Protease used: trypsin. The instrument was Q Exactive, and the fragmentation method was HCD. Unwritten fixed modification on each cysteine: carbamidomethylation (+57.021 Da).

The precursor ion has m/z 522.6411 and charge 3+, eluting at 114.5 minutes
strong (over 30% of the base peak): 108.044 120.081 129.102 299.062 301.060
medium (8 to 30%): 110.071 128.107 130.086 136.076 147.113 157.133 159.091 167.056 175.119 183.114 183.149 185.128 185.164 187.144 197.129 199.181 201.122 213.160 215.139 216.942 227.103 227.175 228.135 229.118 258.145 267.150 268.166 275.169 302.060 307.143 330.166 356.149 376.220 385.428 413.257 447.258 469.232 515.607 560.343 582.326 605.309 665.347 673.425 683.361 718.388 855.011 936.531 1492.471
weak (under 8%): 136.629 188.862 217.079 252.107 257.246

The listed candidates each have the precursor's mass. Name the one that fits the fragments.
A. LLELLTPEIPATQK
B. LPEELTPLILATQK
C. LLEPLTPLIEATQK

B, peptide LPEELTPLILATQK. Matched ions (b and y): 5 for A, 8 for B and 5 for C.

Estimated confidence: 0.99
Assigned peaks:
- y1, 147.113
- y2, 275.169
- y3, 376.220
- y4, 447.258
- y5, 560.343
- y6, 673.425
- b4, 469.232
- b6, 683.361
- y1-H2O, 129.102
- y1-NH3, 130.086
- y2-NH3, 258.145
- b6-H2O, 665.347
- a2, 183.149